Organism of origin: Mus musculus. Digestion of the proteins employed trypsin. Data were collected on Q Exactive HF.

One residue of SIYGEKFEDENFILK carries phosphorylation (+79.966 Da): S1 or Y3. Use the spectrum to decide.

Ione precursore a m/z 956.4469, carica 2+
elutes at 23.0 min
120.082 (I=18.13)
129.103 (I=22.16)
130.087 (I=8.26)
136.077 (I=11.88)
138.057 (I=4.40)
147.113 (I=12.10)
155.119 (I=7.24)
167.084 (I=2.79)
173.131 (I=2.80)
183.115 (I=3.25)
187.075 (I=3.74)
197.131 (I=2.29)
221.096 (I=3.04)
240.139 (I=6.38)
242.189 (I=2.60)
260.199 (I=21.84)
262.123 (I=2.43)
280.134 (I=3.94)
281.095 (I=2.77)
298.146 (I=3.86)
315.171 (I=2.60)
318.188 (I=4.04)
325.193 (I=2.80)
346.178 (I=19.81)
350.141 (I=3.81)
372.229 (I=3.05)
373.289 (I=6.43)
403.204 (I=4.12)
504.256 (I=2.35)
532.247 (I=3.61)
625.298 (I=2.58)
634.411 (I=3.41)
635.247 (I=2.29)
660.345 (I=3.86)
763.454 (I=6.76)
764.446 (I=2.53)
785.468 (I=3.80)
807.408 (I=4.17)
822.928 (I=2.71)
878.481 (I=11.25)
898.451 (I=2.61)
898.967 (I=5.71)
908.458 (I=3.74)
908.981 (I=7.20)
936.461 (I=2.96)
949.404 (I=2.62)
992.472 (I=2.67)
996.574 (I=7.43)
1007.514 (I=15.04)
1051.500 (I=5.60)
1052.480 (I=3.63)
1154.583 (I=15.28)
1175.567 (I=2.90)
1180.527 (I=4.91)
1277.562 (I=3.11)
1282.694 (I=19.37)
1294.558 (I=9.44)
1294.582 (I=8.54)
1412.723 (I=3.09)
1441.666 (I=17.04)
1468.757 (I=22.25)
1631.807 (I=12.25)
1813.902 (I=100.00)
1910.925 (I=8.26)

b2 at 281.095 and y13 at 1631.807: consistent with S1, not with Y3. The modified site is S1, giving S[+79.9663]IYGEKFEDENFILK.

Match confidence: 99%
Labelled peaks: y1 = 147.113, y2 = 260.199, y3 = 373.289, y6 = 763.454, y7 = 878.481, y8 = 1007.514, y8(2+) = 504.256, y9 = 1154.583, y10 = 1282.694, y12 = 1468.757, y13 = 1631.807, b2 = 281.095, y1-18 = 129.103, y1-17 = 130.087, y2-18 = 242.189, b2-98 = 183.115, b3-98 = 346.178, b4-98 = 403.204, b5-98 = 532.247, b6-98 = 660.345, b7-98 = 807.408, b8-98 = 936.461, b10-98 = 1180.527, b11-98 = 1294.558, GEK internal = 315.171, imm F = 120.082, imm Y = 136.077